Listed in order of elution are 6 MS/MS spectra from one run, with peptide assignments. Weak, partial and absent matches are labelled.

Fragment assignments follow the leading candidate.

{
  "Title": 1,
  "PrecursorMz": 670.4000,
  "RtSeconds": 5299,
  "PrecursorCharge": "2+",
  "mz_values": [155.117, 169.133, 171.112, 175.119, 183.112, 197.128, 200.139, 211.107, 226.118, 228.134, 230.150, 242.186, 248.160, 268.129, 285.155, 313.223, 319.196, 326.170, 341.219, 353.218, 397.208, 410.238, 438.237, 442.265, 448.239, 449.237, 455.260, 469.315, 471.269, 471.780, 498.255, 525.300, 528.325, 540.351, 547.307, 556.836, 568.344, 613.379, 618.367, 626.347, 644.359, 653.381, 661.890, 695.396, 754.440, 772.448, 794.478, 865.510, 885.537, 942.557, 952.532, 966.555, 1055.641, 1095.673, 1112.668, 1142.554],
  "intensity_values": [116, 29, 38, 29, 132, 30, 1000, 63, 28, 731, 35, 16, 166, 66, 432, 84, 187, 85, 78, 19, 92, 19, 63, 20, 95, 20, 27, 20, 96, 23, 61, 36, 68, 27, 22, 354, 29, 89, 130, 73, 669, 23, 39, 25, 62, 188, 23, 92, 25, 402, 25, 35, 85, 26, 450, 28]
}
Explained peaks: y2 = 248.160, y3 = 319.196, y4 = 448.239, y5 = 547.307, y6 = 644.359, y7 = 772.448, y8 = 885.537, y9 = 942.557, y9++ = 471.780, y10 = 1055.641, y10++ = 528.325, y11 = 1112.668, y11++ = 556.836, y12++ = 613.379, b2 = 228.134, b3 = 285.155, b5 = 455.260, b6 = 568.344, y2-H2O = 230.150, y6-H2O = 626.347, y7-H2O = 754.440, b2-NH3 = 211.107, b3-NH3 = 268.129, b5-NH3 = 438.237, a2 = 200.139, a6 = 540.351, precursor-NH3++ = 661.890, int(PV-CO) = 169.133, int(IG) = 171.112, int(PV) = 197.128, int(LK) = 242.186, int(PVE) = 326.170, int(IGLG) = 341.219, int(PVEA) = 397.208, int(PVEAT) = 498.255
Possible identities: {"NIGLGLKPVEATK": "99%"}
Molecular formula: C60H106N16O18 | Protein's organism: Pseudomonas aeruginosa | Neutral mass: 1338.785 Da | Residues whose order the peaks leave open: T12-K13

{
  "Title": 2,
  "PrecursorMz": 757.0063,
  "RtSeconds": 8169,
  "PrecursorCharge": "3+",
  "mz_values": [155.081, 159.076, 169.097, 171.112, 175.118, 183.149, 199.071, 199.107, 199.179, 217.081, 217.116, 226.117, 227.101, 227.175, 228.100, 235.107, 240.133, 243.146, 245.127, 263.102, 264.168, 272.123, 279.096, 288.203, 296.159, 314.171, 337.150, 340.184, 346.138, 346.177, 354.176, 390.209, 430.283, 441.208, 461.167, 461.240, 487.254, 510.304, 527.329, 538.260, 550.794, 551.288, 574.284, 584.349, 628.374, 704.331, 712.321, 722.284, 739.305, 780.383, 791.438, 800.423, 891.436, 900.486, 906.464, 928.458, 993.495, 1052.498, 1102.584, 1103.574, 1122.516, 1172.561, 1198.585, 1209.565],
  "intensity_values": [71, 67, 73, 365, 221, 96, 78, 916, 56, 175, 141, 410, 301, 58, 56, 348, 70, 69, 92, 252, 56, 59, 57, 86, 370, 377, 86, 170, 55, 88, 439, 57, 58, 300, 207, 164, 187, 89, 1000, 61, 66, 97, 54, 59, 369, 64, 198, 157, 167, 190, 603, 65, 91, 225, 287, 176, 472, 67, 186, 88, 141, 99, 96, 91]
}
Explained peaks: y1 = 175.118, y2 = 288.203, y4 = 430.283, y5 = 527.329, y5++ = 264.168, y6 = 628.374, y7 = 791.438, y8 = 906.464, y9 = 993.495, y11 = 1209.565, b6 = 739.305, y5-NH3 = 510.304, b3-NH3 = 346.138, b4-NH3 = 461.167, b6-NH3 = 722.284, int(PAA) = 240.133
Possible identities: {"QAYDFNYSASESDYTPAALR": "99%"}
Molecular formula: C100H141N25O36 | Protein's organism: Pseudomonas aeruginosa | Neutral mass: 2267.997 Da | Residues whose order the peaks leave open: Q1-N6, Y7-A9, S10-E11
Likely co-fragmented peptide: AAEPQQSPIEFPTP, 2+, precursor 756.37. Ions: y2 = 217.116, b3 = 272.123, y3 = 314.171, y4 = 461.240, b7 = 712.321

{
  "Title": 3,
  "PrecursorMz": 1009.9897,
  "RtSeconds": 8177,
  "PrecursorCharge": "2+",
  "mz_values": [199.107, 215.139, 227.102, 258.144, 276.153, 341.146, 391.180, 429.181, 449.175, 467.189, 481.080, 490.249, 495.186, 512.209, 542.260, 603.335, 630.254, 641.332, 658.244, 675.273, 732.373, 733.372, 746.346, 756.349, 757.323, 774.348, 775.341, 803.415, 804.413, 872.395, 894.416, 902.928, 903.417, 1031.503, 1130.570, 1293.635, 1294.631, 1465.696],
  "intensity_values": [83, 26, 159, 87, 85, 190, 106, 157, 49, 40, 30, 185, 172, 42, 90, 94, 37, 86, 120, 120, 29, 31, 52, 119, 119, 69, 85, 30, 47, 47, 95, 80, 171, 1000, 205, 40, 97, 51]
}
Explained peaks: y2 = 276.153, y3 = 391.180, y4 = 490.249, y5 = 603.335, y6 = 732.373, y7 = 803.415, y9 = 1031.503, y10 = 1130.570, y11 = 1293.635, y16++ = 902.928, b2 = 215.139, y2-H2O = 258.144, y16-NH3++ = 894.416, int(TP) = 199.107, int(PE) = 227.102, int(PEN) = 341.146, int(PMAE) = 429.181, int(NGNY) = 449.175, int(PENGN) = 512.209, int(PMAEI) = 542.260, int(PMAEIV) = 641.332, int(PENGNY) = 675.273
Possible identities: {"LTPENGNYVPMAEIVDEK": "99%"}
Molecular formula: C88H139N21O31S | Protein's organism: Pseudomonas aeruginosa | Neutral mass: 2017.965 Da | Residues whose order the peaks leave open: L1-T2, P3-N7, P10-M11, E17-K18

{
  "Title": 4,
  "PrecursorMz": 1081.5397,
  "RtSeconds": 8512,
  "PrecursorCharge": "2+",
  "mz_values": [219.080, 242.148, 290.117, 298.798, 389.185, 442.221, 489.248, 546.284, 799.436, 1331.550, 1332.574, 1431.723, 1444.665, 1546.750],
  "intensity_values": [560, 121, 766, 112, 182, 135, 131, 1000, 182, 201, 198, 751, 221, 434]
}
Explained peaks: y5 = 546.284, y8 = 799.436, y14 = 1431.723, y15 = 1546.750, b2 = 219.080, b3 = 290.117, b4 = 389.185, b5-H2O = 442.221, int(AVA) = 242.148
Possible identities: {"SMAVAGVDPAIMGYGPVPSTNK": "90%"}
Molecular formula: C94H152N24O30S2 | Protein's organism: Pseudomonas aeruginosa | Neutral mass: 2161.065 Da | Residues whose order the peaks leave open: S1-M2, A5-V7, P9-Y14, G15-V17, P18-K22

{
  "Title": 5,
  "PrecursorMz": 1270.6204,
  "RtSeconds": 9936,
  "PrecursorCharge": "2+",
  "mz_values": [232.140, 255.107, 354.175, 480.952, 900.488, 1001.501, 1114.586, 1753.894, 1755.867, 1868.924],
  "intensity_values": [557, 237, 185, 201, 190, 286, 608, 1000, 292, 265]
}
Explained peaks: y2 = 232.140, y9 = 1001.501, y10 = 1114.586, y16 = 1753.894, y17 = 1868.924, b3-H2O = 255.107, b4-H2O = 354.175
Possible identities: {"NGTVNWDPVDQTVLANEQVIDGR": "60%", "another sequence or form": "40%"}
Neutral mass: 2539.226 Da

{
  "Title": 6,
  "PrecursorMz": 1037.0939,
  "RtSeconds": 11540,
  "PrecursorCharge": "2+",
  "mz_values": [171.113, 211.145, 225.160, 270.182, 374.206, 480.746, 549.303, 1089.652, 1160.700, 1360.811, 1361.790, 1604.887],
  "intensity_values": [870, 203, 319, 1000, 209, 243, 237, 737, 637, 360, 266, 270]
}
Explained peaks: y9 = 1089.652, y10 = 1160.700, y12 = 1360.811, b2 = 171.113, b3 = 270.182, int(PL) = 211.145, int(PLY) = 374.206
Possible identities: {"VAVISNETVAPLYLETLLK": "90%"}
Molecular formula: C96H161N21O29 | Protein's organism: Pseudomonas aeruginosa | Neutral mass: 2072.173 Da | Residues whose order the peaks leave open: V1-A2, I4-E7, T8-V9, P11-K19

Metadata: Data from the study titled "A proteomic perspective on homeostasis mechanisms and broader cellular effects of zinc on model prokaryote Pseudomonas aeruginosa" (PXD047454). The biological material was derived from Pseudomonas aeruginosa PAO1. Conditions of this sample: material: cells; medium: M9 minimal medium; time: 16 h (mid-log phase). Protease for the digest: trypsin. Acquisition was done on Q Exactive.